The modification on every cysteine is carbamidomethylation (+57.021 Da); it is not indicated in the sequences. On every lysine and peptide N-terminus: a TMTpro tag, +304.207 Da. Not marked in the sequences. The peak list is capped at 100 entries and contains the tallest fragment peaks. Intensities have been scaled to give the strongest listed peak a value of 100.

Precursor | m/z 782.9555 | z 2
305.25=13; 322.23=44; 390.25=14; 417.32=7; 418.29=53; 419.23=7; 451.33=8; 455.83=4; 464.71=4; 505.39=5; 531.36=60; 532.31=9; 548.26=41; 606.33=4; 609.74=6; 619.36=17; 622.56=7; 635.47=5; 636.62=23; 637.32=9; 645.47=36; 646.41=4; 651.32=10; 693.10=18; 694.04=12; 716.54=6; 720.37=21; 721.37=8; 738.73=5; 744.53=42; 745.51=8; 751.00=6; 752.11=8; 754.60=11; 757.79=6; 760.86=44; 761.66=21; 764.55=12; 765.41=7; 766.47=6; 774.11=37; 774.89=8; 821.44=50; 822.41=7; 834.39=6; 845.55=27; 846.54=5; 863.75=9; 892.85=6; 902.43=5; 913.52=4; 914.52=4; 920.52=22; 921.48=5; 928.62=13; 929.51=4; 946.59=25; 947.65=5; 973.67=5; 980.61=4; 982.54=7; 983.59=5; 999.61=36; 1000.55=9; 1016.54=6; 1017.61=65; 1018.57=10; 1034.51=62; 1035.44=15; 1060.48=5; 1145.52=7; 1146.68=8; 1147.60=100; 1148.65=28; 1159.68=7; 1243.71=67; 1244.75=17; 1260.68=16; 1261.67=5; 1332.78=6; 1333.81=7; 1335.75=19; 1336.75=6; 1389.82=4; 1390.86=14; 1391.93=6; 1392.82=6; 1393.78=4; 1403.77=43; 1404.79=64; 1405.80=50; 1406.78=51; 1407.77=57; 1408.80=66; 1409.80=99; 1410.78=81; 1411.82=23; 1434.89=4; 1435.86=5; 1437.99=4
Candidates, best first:
1) LLNVTTAPEFR (99%)
Chemical formula: C65[13C]7H118N16[15N]2O20
Calculated mass: 1563.8945 Da
Matched intensity: 51%
Source protein: Cytochrome b-c1 complex subunit 2, mitochondrial (UQCRC2, P22695)
Location: 137-147
Specificity: one end was not made by the enzyme
Peak labels: y2 (322.23), a1 (390.25), b1 (418.29), b1 isotope (419.23), y3 (451.33), b2 (531.36), b2 isotope (532.31), y4 (548.26), y5 (619.36), b3 (645.47), b3 isotope (646.41), a4 (716.54), y6 (720.37), y6 isotope (721.37), b4 (744.53), b4 isotope (745.51), p-H2O^2 (774.11), y7 (821.44), y7 isotope (822.41), b5 (845.55), b5 isotope (846.54), y8-H2O (902.43), y8 (920.52), y8 isotope (921.48), b6-H2O (928.62), b6 (946.59), b6 isotope (947.65), b7-H2O (999.61), y9-H2O (1016.54), b7 (1017.61), b7 isotope (1018.57), y9 (1034.51), y9 isotope (1035.44), y10 (1147.60), y10 isotope (1148.65), b9 (1243.71), b9 isotope (1244.75), b10 (1390.86), b10 isotope (1391.93)

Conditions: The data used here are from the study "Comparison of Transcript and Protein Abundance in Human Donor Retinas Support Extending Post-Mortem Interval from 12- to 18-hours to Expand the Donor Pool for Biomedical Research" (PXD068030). The material is from Homo sapiens. Experimental condition: material: retina (macular punch inferior to fovea); mixed in multiplex: post-mortem interval 12 h and 18 h, 7 donors; fraction: high pH fraction 30% acetonitrile. Proteolysis: trypsin. Measured on Orbitrap Eclipse (CID). Fragments were measured at unit resolution, so match them within 0.5 m/z.